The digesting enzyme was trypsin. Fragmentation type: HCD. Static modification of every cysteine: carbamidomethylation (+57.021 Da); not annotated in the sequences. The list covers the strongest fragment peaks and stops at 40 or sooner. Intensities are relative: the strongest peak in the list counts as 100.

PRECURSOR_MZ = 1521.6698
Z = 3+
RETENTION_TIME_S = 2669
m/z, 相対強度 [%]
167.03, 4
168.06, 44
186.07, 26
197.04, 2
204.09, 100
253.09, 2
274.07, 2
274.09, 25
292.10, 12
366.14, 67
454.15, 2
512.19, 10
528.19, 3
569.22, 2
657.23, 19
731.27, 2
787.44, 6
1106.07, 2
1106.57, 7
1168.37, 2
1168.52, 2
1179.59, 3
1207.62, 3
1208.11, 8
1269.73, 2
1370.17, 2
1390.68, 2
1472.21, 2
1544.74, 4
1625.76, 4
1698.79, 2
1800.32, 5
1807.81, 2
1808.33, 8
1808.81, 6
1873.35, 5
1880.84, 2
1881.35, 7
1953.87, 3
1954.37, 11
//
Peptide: unknown